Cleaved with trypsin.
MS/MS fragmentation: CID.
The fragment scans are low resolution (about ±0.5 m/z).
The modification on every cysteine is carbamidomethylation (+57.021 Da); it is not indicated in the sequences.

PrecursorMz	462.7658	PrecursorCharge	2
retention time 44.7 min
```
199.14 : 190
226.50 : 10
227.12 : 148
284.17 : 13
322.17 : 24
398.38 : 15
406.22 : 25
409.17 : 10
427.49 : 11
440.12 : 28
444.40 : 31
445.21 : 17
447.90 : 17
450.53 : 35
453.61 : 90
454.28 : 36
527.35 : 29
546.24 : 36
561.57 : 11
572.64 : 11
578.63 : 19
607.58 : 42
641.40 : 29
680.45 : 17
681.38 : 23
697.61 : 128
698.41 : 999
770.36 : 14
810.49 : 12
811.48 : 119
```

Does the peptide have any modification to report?
Modified: yes (a heavy SILAC label on K9).

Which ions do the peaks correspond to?
m/z 527.35: y_5
m/z 641.40: y_6 +N
m/z 698.41: y_7 +G
m/z 811.48: y_8 +L
m/z 406.22: y_8++
m/z 227.12: b_2 +IL
m/z 681.38: y_7-NH3
m/z 199.14: a_2
m/z 453.61: p-H2O++

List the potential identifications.
ILGNGSLDK(+8.01) (confidence 0.99)

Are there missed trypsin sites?
The peptide contains none.

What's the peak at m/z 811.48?
The ion observed at m/z 811.48 is y_8. It represents the last 8 residues (LGNGSLDK), charge 1+.